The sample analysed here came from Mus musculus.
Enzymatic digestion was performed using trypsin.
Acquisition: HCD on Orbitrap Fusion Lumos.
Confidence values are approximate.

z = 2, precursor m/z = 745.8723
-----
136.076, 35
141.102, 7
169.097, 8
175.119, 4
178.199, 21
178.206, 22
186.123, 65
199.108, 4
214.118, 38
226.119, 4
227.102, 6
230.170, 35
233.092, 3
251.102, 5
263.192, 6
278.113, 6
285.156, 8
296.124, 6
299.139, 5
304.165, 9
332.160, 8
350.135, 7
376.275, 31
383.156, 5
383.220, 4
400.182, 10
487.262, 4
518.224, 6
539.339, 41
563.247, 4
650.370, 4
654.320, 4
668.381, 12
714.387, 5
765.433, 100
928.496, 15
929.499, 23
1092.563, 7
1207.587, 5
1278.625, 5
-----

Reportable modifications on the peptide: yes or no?
Yes, as follows: a TMT 6/10/11-plex tag on K10.

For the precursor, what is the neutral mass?
1489.730 Da. Working: subtract the proton mass 1.00728 from the m/z, then multiply by 2.

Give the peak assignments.
* 376.275 = y1
* 539.339 = y2
* 668.381 = y3
* 765.433 = y4
* 928.496 = y5
* 214.118 = b2
* 285.156 = b3
* 400.182 = b4
* 563.247 = b5
* 650.370 = y3-H2O
* 383.156 = b4-NH3
* 186.123 = a2
* 199.108 = int(PE-CO)
* 227.102 = int(PE)
* 350.135 = int(ADY)
* 136.076 = imm. Y
* 230.170 = tag ion

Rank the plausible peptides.
NVADYYPEYK[TMT6plex] [almost certain]

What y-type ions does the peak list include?
y1, y2, y3, y4 and y5.

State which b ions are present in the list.
b2, b3, b4 and b5.

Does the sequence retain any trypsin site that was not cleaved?
No missed sites.

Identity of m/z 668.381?
mz=668.381; ion=y3; description=the last 3 residues (EYK), charge 1+